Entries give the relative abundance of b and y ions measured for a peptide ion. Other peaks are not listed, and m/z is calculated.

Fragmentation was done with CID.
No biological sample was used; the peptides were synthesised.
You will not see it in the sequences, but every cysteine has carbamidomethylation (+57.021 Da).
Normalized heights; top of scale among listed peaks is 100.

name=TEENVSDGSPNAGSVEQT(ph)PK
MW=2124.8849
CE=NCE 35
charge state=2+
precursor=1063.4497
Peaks
360.1401[2.0] (b3)
425.1796[4.0] (y3)
474.1831[4.0] (b4)
553.2382[3.0] (y4)
555.7450[6.0] (y10^2+)
573.2515[11.0] (b5)
604.2714[3.0] (y11^2+)
647.7874[3.0] (y12^2+)
660.2835[5.0] (b6)
676.2981[2.0] (y13^2+)
682.2808[10.0] (y5)
775.3104[8.0] (b7)
777.3276[7.0] (y15^2+)
781.3492[7.0] (y6)
826.8618[5.0] (y16^2+)
832.3319[5.0] (b8)
868.3812[7.0] (y7)
883.8833[14.0] (y17^2+)
919.3640[24.0] (b9)
925.4026[22.0] (y8)
948.4045[11.0] (y18^2+)
996.4398[12.0] (y9)
1012.9258[5.0] (y19^2+)
1016.4167[6.0] (b10)
1110.4827[6.0] (y10)
1130.4596[3.0] (b11)
1201.4967[11.0] (b12)
1207.5354[100.0] (y11)
1258.5182[3.0] (b13)
1294.5675[12.0] (y12)
1345.5503[2.0] (b14)
1351.5890[36.0] (y13)
1444.6187[2.0] (b15)
1466.6158[13.0] (y14)
1553.6479[27.0] (y15)
1573.6613[2.0] (b16)
1652.7163[3.0] (y16)
1701.7198[3.0] (b17)
1766.7593[2.0] (y17)
1882.7339[1.0] (b18)
1979.7866[1.0] (b19)
END

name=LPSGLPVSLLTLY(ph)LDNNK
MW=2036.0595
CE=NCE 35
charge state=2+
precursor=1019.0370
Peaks
355.1976[11.0] (b4)
375.1987[7.0] (y3)
468.2816[24.0] (b5)
490.2256[5.0] (y4)
587.2812[1.0] (y9^2+)
603.3097[11.0] (y5)
664.4028[14.0] (b7)
751.4349[5.0] (b8)
785.3998[9.0] (y13^2+)
841.9419[2.0] (y14^2+)
846.3394[46.0] (y6)
864.5189[15.0] (b9)
870.4526[2.0] (y15^2+)
913.9686[2.0] (y16^2+)
959.4234[21.0] (y7)
962.4950[18.0] (y17^2+)
977.6030[21.0] (b10)
1060.4711[52.0] (y8)
1078.6506[7.0] (b11)
1173.5552[36.0] (y9)
1191.7347[13.0] (b12)
1286.6392[11.0] (y10)
1373.6713[33.0] (y11)
1434.7644[6.0] (b13)
1472.7396[6.0] (y12)
1547.8485[3.0] (b14)
1569.7924[100.0] (y13)
1662.8754[7.0] (b15)
1682.8765[2.0] (y14)
1739.8979[3.0] (y15)
1776.9183[1.0] (b16)
1826.9299[3.0] (y16)
END

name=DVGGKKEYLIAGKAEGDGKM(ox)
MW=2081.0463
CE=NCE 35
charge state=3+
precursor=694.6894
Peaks
215.1026[3.0] (b2)
294.1482[2.0] (y2)
329.1456[2.0] (b4)
351.1697[20.0] (y3)
426.2000[3.0] (y8^2+)
439.2243[2.0] (b8^2+)
454.7108[6.0] (y9^2+)
457.2405[4.0] (b5)
466.1966[5.0] (y4)
490.2293[8.0] (y10^2+)
495.7664[2.0] (b9^2+)
523.2181[16.0] (y5)
546.7713[4.0] (y11^2+)
552.3084[4.0] (b10^2+)
585.3355[6.0] (b6)
587.8270[12.0] (b11^2+)
603.3134[2.0] (y12^2+)
616.3377[5.0] (b12^2+)
652.2607[14.0] (y6)
680.3852[36.0] (b13^2+)
684.8450[4.0] (y13^2+)
714.3781[3.0] (b7)
715.9037[13.0] (b14^2+)
723.2978[26.0] (y7)
749.3663[6.0] (y14^2+)
780.4250[39.0] (b15^2+)
808.9358[18.0] (b16^2+)
813.4138[16.0] (y15^2+)
851.3928[6.0] (y8)
866.4492[100.0] (b17^2+)
877.4414[8.0] (b8)
894.9600[21.0] (b18^2+)
905.9720[3.0] (y17^2+)
908.4142[18.0] (y9)
934.4827[23.0] (y18^2+)
959.0074[82.0] (b19^2+)
979.4513[13.0] (y10)
990.5255[8.0] (b9)
1092.5354[3.0] (y11)
1103.6095[13.0] (b10)
1174.6466[8.0] (b11)
1231.6681[4.0] (b12)
END